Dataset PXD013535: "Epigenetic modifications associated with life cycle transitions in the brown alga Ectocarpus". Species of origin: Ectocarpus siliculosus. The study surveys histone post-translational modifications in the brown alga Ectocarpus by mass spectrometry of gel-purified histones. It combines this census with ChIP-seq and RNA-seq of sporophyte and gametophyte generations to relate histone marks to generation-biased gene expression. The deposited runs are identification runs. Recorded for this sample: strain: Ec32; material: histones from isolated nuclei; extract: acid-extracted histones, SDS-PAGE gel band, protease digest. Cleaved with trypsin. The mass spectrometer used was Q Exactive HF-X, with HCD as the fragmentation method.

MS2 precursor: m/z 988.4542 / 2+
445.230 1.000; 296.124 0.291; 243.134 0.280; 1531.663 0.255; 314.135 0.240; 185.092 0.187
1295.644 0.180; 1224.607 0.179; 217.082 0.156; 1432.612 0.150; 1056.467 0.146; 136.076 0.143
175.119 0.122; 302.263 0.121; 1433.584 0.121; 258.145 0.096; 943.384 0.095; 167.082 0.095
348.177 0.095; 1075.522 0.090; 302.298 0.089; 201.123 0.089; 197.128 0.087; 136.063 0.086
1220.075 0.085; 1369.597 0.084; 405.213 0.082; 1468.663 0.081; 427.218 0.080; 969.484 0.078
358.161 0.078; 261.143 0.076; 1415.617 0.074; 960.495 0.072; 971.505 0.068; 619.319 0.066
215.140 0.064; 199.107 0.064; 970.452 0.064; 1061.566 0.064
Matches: {"KFEDFM[+15.9949]ELFNDVPSEL": "90%"}
Modified residues: oxidation on M6
Calculated monoisotopic mass: 1974.8921 Da
Cleavages seen: 7 of 15
Protein's organism: Ectocarpus siliculosus
Measured neutral mass: 1974.894 Da
Residues the ladder does not order: K1-E3, D4-E7, F9-D11, E15-L16
Peaks accounted for:
445.230 1.000 (y4); 296.124 0.291 (internal PSE-H2O); 243.134 0.280 (y2-H2O); 1531.663 0.255 (b12); 314.135 0.240 (internal PSE); 185.092 0.187 (internal PS)
1295.644 0.180 (none); 1224.607 0.179 (none); 217.082 0.156 (internal SE); 1432.612 0.150 (b11); 1056.467 0.146 (b8); 136.076 0.143 (none)
175.119 0.122 (none); 302.263 0.121 (none); 1433.584 0.121 (none); 258.145 0.096 (none); 943.384 0.095 (b7); 167.082 0.095 (internal PS-H2O)
348.177 0.095 (y3); 1075.522 0.090 (none); 302.298 0.089 (none); 201.123 0.089 (none); 197.128 0.087 (internal VP); 136.063 0.086 (none)
1220.075 0.085 (none); 1369.597 0.084 (none); 405.213 0.082 (b3); 1468.663 0.081 (none); 427.218 0.080 (y4-H2O); 969.484 0.078 (none)
358.161 0.078 (none); 261.143 0.076 (y2); 1415.617 0.074 (none); 960.495 0.072 (none); 971.505 0.068 (none); 619.319 0.066 (none)
215.140 0.064 (none); 199.107 0.064 (none); 970.452 0.064 (none); 1061.566 0.064 (none)